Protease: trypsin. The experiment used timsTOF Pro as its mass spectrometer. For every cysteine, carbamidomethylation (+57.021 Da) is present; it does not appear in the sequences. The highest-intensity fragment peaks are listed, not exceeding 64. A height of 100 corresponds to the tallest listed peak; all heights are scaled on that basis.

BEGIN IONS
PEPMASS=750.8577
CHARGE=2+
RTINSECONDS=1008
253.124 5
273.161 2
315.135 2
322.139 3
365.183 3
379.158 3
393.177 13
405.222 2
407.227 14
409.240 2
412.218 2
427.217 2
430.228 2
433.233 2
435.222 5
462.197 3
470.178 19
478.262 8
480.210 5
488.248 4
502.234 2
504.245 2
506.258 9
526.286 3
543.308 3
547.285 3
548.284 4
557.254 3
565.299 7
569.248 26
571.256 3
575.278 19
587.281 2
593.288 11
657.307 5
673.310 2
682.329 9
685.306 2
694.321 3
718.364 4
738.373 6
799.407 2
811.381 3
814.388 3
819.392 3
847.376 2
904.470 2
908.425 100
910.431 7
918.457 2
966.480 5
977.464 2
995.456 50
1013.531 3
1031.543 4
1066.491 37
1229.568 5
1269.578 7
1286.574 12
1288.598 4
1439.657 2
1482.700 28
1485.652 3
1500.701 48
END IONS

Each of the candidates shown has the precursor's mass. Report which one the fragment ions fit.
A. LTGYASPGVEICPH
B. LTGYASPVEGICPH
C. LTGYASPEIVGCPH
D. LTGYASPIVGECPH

C, peptide LTGYASPEIVGCPH. Count of matched b and y ions: 10 for A, 11 for B, 15 for C and 10 for D.

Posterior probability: 99%
Fragment annotation: {"908.425": "y8", "995.456": "y9", "1500.701": "p", "1066.491": "y10", "569.248": "y5", "575.278": "b6-H2O", "470.178": "y4", "407.227": "a4", "393.177": "int TGYA", "1286.574": "y12", "593.288": "b6", "506.258": "b5", "682.329": "y6", "478.262": "a5", "565.299": "a6", "435.222": "b4", "1229.568": "y11", "1031.543": "b10", "488.248": "b5-H2O", "819.392": "b8", "322.139": "int TGY", "379.158": "int GYAS", "694.321": "y13²⁺", "811.381": "y7", "1013.531": "b10-H2O", "427.217": "int SPEI", "685.306": "y13-H2O²⁺"}